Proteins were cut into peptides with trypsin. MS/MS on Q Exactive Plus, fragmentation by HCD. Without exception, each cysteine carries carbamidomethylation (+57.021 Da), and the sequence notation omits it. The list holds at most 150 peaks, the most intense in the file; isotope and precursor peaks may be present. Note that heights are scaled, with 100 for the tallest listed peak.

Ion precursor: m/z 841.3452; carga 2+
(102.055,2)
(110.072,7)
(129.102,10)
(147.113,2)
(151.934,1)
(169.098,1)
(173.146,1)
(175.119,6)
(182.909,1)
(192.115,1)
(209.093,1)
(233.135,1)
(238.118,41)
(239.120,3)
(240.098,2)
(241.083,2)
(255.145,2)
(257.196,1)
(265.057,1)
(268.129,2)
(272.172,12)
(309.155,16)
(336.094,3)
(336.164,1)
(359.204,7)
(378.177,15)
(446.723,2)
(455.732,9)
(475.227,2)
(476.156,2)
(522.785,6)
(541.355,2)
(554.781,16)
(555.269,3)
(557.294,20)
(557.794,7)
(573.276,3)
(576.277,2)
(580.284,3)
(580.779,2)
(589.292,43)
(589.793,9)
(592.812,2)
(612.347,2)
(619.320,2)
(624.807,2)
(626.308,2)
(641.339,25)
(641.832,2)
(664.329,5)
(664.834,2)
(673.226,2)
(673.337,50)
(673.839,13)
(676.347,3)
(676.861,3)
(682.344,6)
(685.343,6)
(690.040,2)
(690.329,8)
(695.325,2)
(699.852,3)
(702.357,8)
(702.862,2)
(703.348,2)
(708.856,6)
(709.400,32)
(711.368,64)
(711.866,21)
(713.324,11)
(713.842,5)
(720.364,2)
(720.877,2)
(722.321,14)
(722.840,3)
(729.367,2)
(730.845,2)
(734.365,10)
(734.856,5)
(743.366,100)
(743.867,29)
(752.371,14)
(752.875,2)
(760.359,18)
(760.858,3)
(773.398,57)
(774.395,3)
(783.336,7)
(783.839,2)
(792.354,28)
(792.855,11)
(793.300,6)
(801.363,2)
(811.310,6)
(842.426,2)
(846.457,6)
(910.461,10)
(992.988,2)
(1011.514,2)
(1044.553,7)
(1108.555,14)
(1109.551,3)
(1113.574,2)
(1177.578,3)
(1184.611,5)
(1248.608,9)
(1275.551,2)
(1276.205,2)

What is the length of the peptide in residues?
Residue count: 15.

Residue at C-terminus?
Arginine (R).

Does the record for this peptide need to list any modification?
Modified: yes (phosphorylation on S1, phosphorylation on S5 and oxidation on M12).

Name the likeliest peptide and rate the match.
* S(+79.97)APAS(+79.97)PTHPGLM(+15.99)SPR, very strong

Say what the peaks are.
immonium H = 110.072; internal AP = 169.098; y1 = 175.119; b3-H3PO4 = 238.118; b3-H3PO4+i = 239.120; y2-NH3 = 255.145; internal S(+79.97)P = 265.057; y2 = 272.172; b4-H3PO4 = 309.155; b3 = 336.094; internal PTH = 336.164; y3 = 359.204; y8-H2O^2 = 446.723; y8^2 = 455.732; b5-H3PO4 = 476.156; y10-CH4SO^2 = 522.785; y10^2 = 554.781; y11-H3PO4^2 = 589.292; y11-H3PO4^2+i = 589.793; y6-CH4SO = 612.347; y5 = 619.320; y12-H3PO4^2 = 624.807; y13-H3PO4^2 = 673.337; y13-H3PO4^2+i = 673.839; y6 = 676.347; y13-CH4SO^2 = 690.329; y14-H3PO4^2 = 708.856; y7-CH4SO = 709.400; y13-H2O^2 = 713.324; y13^2 = 722.321; y7 = 773.398; y7+i = 774.395; precursor-H3PO4^2 = 792.354; precursor-H3PO4^2+i = 792.855; b8-H3PO4 = 811.310; y8-CH4SO = 846.457; y8 = 910.461; y9 = 1011.514; y10-CH4SO = 1044.553; y10 = 1108.555; y10+i = 1109.551; y11-H3PO4 = 1177.578; y12-H3PO4 = 1248.608; y11 = 1275.551

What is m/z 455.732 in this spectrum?
Assignment for m/z 455.732: y8^2, i.e. the last 8 residues (HPGLMSPR), charge 2+.

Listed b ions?
b3.

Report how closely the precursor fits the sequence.
Error +1.6 ppm vs. calculated m/z 841.3439.